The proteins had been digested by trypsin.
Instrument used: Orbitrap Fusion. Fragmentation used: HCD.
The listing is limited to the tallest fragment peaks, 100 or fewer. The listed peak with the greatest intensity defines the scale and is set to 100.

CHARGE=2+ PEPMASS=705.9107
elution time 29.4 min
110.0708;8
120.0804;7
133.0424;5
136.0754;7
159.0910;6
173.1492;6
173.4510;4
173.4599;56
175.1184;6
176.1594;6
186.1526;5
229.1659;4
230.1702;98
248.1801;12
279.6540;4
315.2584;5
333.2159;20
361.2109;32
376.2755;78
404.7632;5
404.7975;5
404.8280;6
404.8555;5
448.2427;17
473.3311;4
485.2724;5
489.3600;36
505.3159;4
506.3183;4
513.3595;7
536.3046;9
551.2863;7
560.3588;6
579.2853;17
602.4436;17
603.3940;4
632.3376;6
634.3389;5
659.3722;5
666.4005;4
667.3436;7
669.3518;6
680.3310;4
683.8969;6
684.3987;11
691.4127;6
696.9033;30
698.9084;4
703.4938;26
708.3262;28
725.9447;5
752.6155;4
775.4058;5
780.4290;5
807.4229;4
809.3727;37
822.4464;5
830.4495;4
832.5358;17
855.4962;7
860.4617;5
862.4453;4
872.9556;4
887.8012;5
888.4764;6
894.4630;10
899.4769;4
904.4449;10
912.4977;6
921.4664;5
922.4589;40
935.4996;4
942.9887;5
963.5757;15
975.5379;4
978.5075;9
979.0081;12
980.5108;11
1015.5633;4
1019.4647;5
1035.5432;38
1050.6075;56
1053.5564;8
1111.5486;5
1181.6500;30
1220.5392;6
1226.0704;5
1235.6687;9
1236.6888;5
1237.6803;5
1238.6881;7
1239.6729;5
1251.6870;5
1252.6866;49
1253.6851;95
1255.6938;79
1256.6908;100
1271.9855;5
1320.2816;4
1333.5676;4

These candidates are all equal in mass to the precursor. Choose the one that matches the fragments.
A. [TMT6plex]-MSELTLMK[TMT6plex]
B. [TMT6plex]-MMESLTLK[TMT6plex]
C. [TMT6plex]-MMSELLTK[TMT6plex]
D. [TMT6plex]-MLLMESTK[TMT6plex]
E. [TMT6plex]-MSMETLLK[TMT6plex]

E.

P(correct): 99%
Annotation: intact tag 230.1702, a1 333.2159, b1 361.2109, y1 376.2755, b2 448.2427, y2 489.3600, a3 551.2863, b3 579.2853, y3 602.4436, a4 680.3310, precursor-H2O(2+) 696.9033, y4 703.4938, b4 708.3262, b5 809.3727, y5 832.5358, a6 894.4630, b6-H2O 904.4449, b6 922.4589, y6 963.5757, b7 1035.5432, y7 1050.6075